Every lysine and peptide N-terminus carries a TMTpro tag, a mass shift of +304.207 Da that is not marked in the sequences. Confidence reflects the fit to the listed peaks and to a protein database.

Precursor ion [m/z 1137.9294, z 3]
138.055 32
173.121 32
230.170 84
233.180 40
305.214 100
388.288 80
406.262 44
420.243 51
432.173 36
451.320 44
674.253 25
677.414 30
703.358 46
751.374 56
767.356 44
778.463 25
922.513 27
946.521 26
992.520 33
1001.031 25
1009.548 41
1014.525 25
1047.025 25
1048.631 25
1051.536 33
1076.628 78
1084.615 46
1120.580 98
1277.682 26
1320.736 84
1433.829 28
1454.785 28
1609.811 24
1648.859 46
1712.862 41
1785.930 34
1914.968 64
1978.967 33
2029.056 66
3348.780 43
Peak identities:
  677.41 y3 +KPE
  778.46 y4 +T
  922.51 y6 +GS
  1009.55 y7 +S
  1320.74 y10 +PTI
  1433.83 y11 +I
  420.24 b1 +D
  767.36 b4 +M[Oxidation]AE
  1712.86 b10
  1978.97 b12 +HE
  992.52 y7-NH3
  703.36 b4-CH4SO
  1648.86 b10-CH4SO
  1785.93 b11-CH4SO
  1914.97 b12-CH4SO
  946.52 int(PAKETD)
  305.21 whole tag
Suggested sequence: DM[Oxidation]AEPAKETDHEIPTISGSTKPE [0.90]
PTMs: oxidation on M2
Formula: C128[13C]21H242N30[15N]6O51S
Intensity explained: 43%
Protein's organism: Mus musculus
Measured neutral mass: 3410.766 Da

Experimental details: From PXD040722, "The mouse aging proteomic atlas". Derived from Mus musculus. The sample: strain: C57BL/6J; genotype: wild type; mixed in run: ages 6, 15, 24 and 30 months. Protease: trypsin. The instrument in this experiment was Orbitrap Fusion Lumos.